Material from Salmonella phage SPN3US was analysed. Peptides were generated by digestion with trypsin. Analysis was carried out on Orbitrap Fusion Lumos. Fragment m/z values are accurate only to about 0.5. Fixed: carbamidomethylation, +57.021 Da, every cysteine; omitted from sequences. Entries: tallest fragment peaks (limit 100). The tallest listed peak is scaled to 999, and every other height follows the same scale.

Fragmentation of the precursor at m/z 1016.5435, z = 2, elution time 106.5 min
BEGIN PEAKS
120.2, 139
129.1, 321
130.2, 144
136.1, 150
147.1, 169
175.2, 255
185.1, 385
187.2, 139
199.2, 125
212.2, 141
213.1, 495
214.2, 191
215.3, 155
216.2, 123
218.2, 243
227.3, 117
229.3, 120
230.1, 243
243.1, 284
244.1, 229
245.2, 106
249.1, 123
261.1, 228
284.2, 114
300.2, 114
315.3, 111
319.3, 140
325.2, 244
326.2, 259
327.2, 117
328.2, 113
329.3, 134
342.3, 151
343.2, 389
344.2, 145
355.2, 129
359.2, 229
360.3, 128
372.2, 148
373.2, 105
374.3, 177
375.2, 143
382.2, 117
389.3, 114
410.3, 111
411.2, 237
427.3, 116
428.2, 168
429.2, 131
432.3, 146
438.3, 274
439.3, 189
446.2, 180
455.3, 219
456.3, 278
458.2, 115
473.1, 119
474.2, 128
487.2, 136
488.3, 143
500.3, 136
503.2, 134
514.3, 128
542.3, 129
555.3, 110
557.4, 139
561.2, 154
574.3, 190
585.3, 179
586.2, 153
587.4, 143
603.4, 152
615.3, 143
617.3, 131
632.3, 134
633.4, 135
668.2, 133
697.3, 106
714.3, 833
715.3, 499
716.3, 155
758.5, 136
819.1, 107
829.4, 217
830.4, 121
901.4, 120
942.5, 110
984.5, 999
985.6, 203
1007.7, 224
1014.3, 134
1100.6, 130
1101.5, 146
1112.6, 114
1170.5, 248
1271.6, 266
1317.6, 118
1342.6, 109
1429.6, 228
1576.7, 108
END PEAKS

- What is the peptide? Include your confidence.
  QTLLFSATWPEAIAAISGR
Probability: 0.99
Alternative assignments: nothing close

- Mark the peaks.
  * 120.2 = imm. F
* 175.2 = y1
* 212.2 = b2-H2O
* 213.1 = b2-NH3
* 230.1 = b2
* 319.3 = y3
* 325.2 = b3-H2O
* 326.2 = b3-NH3
* 343.2 = b3
* 428.2 = a4
* 432.3 = y4
* 438.3 = b4-H2O
* 456.3 = b4
* 503.2 = y5
* 574.3 = y6
* 585.3 = b5-H2O
* 603.4 = b5
* 758.5 = y8
* 984.5 = y10
* 985.6 = y10 iso1
* 1007.7 = precursor-H2O++
* 1170.5 = y11
* 1271.6 = y12
* 1342.6 = y13
* 1429.6 = y14
* 1576.7 = y15

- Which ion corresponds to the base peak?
  The peak at m/z 984.5 is the ion y10, which here means the last 10 residues (PEAIAAISGR), charge 1+.

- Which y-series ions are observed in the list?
  y1, y3, y4, y5, y6, y8, y10, y11, y12, y13, y14 and y15.